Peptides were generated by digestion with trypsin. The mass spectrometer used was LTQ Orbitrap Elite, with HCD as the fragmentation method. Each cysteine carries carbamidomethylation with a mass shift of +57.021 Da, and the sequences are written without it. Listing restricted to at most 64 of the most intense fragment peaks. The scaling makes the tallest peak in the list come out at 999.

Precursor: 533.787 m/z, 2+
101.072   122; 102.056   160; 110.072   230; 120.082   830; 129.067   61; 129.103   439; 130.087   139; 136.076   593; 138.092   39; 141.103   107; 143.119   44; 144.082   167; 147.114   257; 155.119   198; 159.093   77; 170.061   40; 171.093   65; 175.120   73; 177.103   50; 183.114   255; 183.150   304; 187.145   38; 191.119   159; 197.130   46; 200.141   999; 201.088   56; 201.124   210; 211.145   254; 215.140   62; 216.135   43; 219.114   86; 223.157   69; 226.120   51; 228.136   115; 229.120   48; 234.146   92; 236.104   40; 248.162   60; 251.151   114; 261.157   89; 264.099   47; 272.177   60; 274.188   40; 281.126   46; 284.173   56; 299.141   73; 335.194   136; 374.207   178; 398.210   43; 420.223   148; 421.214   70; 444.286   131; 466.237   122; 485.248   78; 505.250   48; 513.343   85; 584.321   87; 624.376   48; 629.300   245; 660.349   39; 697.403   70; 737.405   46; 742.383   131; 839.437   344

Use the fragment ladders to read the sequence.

The precursor appears at m/z 533.787 with charge 2+; its neutral mass is 1065.559 Da.

y series, C-terminal end first, starting from the mass of water plus a proton (19.018):
y1 147.114: +128.096 = K
y2 248.162: +101.048 = T
y3 335.194: +87.032 = S
y4 466.237: +131.043 = M
y5 629.300: +163.063 = Y
y6 742.383: +113.083 = L/I
y7 839.437: +97.054 = P
Difference between MH+ and the last y ion: 227.13 = a gap, perhaps A + R, or L/I + N, or Q + V

Putting the steps together: [gap 227.13]PLYMSTK. This is not a full sequence. Each L may be isoleucine.

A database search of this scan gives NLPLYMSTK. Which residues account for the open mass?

The gap of 227.13 is NL, calculated 227.127.
Total: 1065.553 Da calculated, 1065.559 Da from the precursor.

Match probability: 0.99
Annotation: 129.103: y1-H2O; 130.087: y1-NH3; 136.076: imm(Y); 147.114: y1; 200.141: a2; 228.136: b2; 248.162: y2; 335.194: y3; 374.207: internal-PLY; 420.223: y7 2+; 466.237: y4; 505.250: internal-PLYM; 629.300: y5; 742.383: y6; 839.437: y7